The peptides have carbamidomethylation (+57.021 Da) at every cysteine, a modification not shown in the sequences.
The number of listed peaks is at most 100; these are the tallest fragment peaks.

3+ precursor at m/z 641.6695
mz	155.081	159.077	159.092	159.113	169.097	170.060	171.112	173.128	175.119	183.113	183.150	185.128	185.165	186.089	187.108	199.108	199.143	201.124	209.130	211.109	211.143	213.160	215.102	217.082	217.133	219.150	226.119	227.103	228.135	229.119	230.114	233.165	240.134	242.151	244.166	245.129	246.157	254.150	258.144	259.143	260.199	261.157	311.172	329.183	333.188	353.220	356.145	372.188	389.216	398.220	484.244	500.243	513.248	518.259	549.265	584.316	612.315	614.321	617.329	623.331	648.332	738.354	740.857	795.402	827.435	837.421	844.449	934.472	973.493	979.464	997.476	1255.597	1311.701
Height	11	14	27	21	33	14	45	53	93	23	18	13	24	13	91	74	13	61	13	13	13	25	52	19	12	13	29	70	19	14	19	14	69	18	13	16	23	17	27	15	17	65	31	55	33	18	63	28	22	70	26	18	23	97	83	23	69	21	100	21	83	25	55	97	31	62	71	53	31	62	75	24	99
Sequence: VDFLHPQIEGGLVEQNK
Probability correct: 99%
Chemical formula: C86H135N23O27 | Calculated mass: 1921.9898 Da | Error: -1.6 ppm | Intensity explained: 34% | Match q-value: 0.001 | Source protein: Spermidine synthase (THAPSDRAFT_21371, B8BUZ5) | Location: 312-328 | Observed mass: 1921.987 Da | Stretches of unproven order: V1-D2, F3-H5, P6-Q7, G10-L12, N16-K17
Fragment annotation:
187.11 a2
215.10 b2
228.14 internal GGL
261.16 y2
372.19 y3-NH3
389.22 y3
398.22 internal FLH
500.24 y4-H2O
513.25 internal DFLH
518.26 y4
584.32 a5
612.32 b5
617.33 y5
827.44 y8-NH3
837.42 b7
844.45 y8
973.49 y9
1311.70 y12

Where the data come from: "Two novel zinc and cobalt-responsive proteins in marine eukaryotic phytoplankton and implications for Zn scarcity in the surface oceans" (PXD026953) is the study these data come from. Conditions of this sample: organism: Thalassiosira pseudonana; strain: CCMP1335; material: whole cells; treatment: cobalt added (no zinc); time: log phase; medium: EDTA-buffered trace metal seawater medium. The digest was prepared with trypsin. The measurements were made on Q Exactive.